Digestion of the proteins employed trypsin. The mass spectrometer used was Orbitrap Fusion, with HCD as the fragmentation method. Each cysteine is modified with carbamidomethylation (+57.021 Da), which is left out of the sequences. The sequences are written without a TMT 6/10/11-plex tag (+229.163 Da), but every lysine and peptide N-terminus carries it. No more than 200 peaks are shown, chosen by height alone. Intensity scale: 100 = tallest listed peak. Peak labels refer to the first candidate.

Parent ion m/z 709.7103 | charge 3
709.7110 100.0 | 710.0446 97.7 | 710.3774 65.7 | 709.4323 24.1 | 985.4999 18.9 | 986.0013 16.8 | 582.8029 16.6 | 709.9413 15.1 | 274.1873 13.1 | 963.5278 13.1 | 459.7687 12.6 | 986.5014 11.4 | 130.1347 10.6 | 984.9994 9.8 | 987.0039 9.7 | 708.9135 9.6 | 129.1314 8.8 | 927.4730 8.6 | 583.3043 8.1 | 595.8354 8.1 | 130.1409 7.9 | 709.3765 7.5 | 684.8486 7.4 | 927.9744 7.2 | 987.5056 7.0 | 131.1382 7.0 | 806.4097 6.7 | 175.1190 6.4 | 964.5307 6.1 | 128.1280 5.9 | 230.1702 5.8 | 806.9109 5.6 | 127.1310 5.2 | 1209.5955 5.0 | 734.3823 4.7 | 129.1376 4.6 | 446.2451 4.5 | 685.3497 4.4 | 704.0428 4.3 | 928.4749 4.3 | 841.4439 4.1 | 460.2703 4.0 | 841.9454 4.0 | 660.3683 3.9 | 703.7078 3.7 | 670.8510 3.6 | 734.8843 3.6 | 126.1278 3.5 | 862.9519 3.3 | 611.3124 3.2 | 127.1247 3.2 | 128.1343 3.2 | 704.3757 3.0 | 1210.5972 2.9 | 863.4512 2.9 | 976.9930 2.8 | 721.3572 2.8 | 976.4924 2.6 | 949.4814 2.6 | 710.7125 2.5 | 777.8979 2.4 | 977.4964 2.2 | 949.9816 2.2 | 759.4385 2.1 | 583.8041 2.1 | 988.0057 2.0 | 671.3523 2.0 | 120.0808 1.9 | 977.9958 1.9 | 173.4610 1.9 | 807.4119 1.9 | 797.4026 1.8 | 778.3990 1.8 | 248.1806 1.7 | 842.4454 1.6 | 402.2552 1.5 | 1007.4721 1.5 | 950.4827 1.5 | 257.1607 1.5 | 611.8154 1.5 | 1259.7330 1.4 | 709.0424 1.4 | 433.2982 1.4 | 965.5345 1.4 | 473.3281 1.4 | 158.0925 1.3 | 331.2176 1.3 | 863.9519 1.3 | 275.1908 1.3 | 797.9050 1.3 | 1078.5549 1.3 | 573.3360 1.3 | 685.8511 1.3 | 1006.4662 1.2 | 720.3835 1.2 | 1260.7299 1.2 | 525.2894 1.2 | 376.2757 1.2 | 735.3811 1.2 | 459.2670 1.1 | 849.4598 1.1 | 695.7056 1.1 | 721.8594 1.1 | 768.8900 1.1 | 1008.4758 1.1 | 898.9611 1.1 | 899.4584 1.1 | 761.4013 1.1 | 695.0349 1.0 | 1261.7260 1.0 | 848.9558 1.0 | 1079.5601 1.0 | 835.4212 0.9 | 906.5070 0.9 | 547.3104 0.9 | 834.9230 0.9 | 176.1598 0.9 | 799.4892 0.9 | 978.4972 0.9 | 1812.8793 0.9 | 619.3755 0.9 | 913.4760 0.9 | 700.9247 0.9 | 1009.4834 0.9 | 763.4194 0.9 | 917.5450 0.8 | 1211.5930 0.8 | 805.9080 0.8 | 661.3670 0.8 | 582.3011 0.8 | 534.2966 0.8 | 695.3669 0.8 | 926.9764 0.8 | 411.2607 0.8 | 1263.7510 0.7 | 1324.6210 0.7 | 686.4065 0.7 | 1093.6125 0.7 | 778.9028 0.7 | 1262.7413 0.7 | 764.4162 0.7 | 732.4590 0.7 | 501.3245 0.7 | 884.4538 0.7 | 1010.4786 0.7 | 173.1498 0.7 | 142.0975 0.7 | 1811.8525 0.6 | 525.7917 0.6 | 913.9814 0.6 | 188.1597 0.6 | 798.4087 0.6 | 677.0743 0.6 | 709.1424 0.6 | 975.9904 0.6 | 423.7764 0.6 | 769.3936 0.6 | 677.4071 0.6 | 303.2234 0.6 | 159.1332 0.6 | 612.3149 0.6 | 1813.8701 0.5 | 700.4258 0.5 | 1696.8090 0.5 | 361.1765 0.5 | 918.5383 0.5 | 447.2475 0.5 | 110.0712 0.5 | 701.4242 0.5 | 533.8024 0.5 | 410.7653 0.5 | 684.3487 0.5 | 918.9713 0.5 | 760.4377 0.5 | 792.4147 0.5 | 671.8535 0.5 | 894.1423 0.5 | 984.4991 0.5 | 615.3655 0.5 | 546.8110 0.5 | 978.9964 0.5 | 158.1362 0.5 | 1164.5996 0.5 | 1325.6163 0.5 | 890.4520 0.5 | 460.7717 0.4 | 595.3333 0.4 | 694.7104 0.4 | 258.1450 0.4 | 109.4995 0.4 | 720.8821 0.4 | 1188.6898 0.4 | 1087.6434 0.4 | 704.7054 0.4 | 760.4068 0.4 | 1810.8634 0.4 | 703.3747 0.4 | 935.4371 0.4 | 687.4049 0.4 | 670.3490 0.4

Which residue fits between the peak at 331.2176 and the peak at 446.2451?
Peak-to-peak difference 115.0275; matches aspartate (D), residue mass 115.0269.

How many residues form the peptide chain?
Residue count: 15.

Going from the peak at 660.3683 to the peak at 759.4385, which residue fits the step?
With a residue mass of 99.0684, valine (V) matches the gap of 99.0702.

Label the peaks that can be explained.
* 120.0808 = F immonium
* 126.1278 = reporter
* 127.1247 = reporter
* 127.1310 = reporter
* 128.1280 = reporter
* 128.1343 = reporter
* 129.1314 = reporter
* 129.1376 = reporter
* 130.1347 = reporter
* 130.1409 = reporter
* 131.1382 = reporter
* 158.0925 = y1-NH3+
* 175.1190 = y1+
* 230.1702 = tag ion
* 257.1607 = y2-NH3+
* 258.1450 = internal SGL
* 274.1873 = y2+
* 275.1908 = y2+ isotope
* 303.2234 = a1+
* 331.2176 = b1+
* 402.2552 = b3++
* 446.2451 = b2+
* 447.2475 = b2+ isotope
* 459.7687 = b4++
* 460.2703 = b4++ isotope
* 460.7717 = b4++ 2nd isotope
* 525.2894 = b5++
* 525.7917 = b5++ isotope
* 573.3360 = y5+
* 582.8029 = b6++
* 583.3043 = b6++ isotope
* 583.8041 = b6++ 2nd isotope
* 611.3124 = b7++
* 611.8154 = b7++ isotope
* 612.3149 = b7++ 2nd isotope
* 660.3683 = y6+
* 661.3670 = y6+ isotope
* 684.8486 = b8++
* 685.3497 = b8++ isotope
* 685.8511 = b8++ 2nd isotope
* 703.7078 = precursor-H2O+++
* 704.0428 = precursor-H2O+++ isotope
* 704.3757 = precursor-H2O+++ 2nd isotope
* 704.7054 = precursor-H2O+++ 3rd isotope
* 709.7110 = precursor+++
* 710.0446 = precursor+++ isotope
* 710.3774 = precursor+++ 2nd isotope
* 710.7125 = precursor+++ 3rd isotope
* 734.3823 = b9++
* 734.8843 = b9++ isotope
* 735.3811 = b9++ 2nd isotope
* 759.4385 = y7+
* 760.4377 = y7+ isotope
* 768.8900 = b10-H2O++
* 769.3936 = b10-H2O++ isotope
* 777.8979 = b10++
* 778.3990 = b10++ isotope
* 778.9028 = b10++ 2nd isotope
* 797.4026 = b11-H2O++
* 797.9050 = b11-H2O++ isotope
* 798.4087 = b11-H2O++ 2nd isotope
* 806.4097 = b11++
* 806.9109 = b11++ isotope
* 807.4119 = b11++ 2nd isotope
* 841.4439 = y13++
* 841.9454 = y13++ isotope
* 842.4454 = y13++ 2nd isotope
* 862.9519 = b12++
* 863.4512 = b12++ isotope
* 863.9519 = b12++ 2nd isotope
* 890.4520 = y14-NH3++
* 898.9611 = y14++
* 899.4584 = y14++ isotope
* 906.5070 = y8+
* 927.4730 = b13++
* 927.9744 = b13++ isotope
* 928.4749 = b13++ 2nd isotope
* 963.5278 = y9+
* 964.5307 = y9+ isotope
* 965.5345 = y9+ 2nd isotope
* 1078.5549 = y10+
* 1079.5601 = y10+ isotope
* 1164.5996 = b6+
* 1209.5955 = y11+
* 1210.5972 = y11+ isotope
* 1211.5930 = y11+ 2nd isotope
* 1324.6210 = y12+
* 1325.6163 = y12+ isotope

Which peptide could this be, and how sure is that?
TDKDMDGFVSGLEVR - high

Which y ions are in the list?
y1, y2, y5, y6, y7, y8, y9, y10, y11, y12, y13 and y14.

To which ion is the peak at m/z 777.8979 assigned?
The signal at m/z 777.8979 is annotated b10++: the first 10 residues (TDKDMDGFVS), charge 2+.